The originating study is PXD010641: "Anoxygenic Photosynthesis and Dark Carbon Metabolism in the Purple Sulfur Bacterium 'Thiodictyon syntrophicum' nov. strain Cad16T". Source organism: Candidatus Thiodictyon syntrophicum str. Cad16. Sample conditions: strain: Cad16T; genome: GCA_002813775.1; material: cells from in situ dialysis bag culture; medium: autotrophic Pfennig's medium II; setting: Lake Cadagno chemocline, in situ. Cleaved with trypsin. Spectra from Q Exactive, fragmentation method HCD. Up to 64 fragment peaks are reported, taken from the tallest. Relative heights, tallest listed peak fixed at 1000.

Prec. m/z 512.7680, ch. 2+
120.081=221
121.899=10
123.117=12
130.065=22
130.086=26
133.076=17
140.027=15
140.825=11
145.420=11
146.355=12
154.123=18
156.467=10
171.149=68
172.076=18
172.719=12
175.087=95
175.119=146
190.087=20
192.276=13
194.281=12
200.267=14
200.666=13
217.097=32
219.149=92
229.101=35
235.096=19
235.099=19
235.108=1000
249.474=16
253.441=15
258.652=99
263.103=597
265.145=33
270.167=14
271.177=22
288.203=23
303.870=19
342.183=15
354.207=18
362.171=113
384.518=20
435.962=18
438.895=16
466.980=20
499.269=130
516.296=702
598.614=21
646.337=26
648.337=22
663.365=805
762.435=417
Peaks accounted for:
ion	m/z
F immonium	120.081
y1	175.119
int(PM)	229.101
a2	235.108
y4^2+	258.652
b2	263.103
y2-NH3	271.177
y2	288.203
int(PML)	342.183
b3	362.171
y4-NH3	499.269
y4	516.296
y5-NH3	646.337
y5	663.365
y6	762.435
What it could be:
* DFVFPMLR	99%
Calculated mass: 1023.5212 Da
Error: +0.3 ppm
Intensity explained: 84%
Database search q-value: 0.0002
Protein match: Argininosuccinate synthase (argG, A0A2K8U1Y8)
Species: Candidatus Thiodictyon
Observed mass: 1023.521 Da
Residues whose order the peaks leave open: D1-F2, P5-M6